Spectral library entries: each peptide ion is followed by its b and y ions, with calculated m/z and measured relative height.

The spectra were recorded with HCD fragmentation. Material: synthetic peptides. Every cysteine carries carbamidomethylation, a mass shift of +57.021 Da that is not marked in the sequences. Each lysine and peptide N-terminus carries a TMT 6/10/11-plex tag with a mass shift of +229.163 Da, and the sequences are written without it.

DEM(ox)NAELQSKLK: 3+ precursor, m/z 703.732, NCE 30
345.197 539 b1
376.276 639 y1
423.812 240 y3(2+)
467.328 480 y4(2+)
474.240 430 b2
489.360 440 y2
531.358 380 y5(2+)
587.900 999 y6(2+)
652.421 270 y7(2+)
687.940 240 y8(2+)
735.318 140 b4
744.961 330 y9(2+)
806.355 110 b5
810.919 280 b10(2+)
818.479 270 y10(2+)
867.461 230 b11(2+)
883.000 330 y11(2+)
933.650 190 y4
935.398 340 b6

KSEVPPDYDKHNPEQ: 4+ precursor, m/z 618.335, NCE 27
147.076 100 y1
276.119 20 y2
294.218 10 b1(2+)
373.172 470 y3
402.255 70 b3(2+)
451.789 130 b4(2+)
487.215 100 y4
491.269 180 y6(2+)
500.316 30 b5(2+)
548.783 20 y7(2+)
606.355 569 b7(2+)
616.355 210 b10(3+)
624.274 20 y5
630.315 300 y8(2+)
662.042 390 b11(3+)
700.056 999 b12(3+)
745.401 160 b9(2+)
775.421 40 b14(3+)
784.881 20 y11(2+)
803.503 20 b3
902.571 40 b4
942.452 10 y14(2+)

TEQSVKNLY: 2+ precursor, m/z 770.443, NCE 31
331.218 230 b1
460.260 360 b2
566.342 430 b6(2+)
588.319 230 b3
623.364 999 b7(2+)
675.351 250 b4
679.906 839 b8(2+)
766.466 330 y4
774.419 250 b5
865.534 90 y5
952.567 160 y6
1080.625 160 y7
1131.677 20 b6
1209.668 140 y8

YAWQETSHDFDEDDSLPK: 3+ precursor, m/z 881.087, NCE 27
376.276 70 y1
393.234 40 b1
464.271 40 b2
473.328 999 y2
586.413 90 y3
616.799 80 b8(2+)
650.350 40 b3
673.445 210 y4
674.312 480 b9(2+)
747.846 150 b10(2+)
773.865 150 y11(2+)
778.409 60 b4
788.472 120 y5
805.360 310 b11(2+)
817.381 30 y12(2+)
867.905 40 y13(2+)
869.881 230 b12(2+)
903.498 140 y6
907.451 80 b5
927.394 240 b13(2+)
932.426 20 y14(2+)
984.908 320 b14(2+)
1008.499 70 b6
1028.424 210 b15(2+)
1032.541 120 y7
1084.966 170 b16(2+)
1095.531 80 b7
1125.013 20 y17(2+)
1147.568 80 y8
1232.590 20 b8
1294.636 70 y9
1409.663 50 y10

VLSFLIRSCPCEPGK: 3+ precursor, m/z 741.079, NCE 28
265.679 40 y3(2+)
329.239 629 b1
376.276 170 y1
433.297 80 y2
442.323 240 b2
458.742 230 y6(2+)
529.355 130 b3
529.850 170 b7(2+)
530.350 999 y3
573.366 70 b8(2+)
653.381 220 b9(2+)
659.393 50 y4
676.423 90 b4
716.866 90 y10(2+)
773.408 70 y11(2+)
781.923 60 b11(2+)
789.507 150 b5
846.444 440 b12(2+)
846.942 579 y12(2+)
890.458 210 y13(2+)
902.591 50 b6
916.476 170 y6
947.000 500 y14(2+)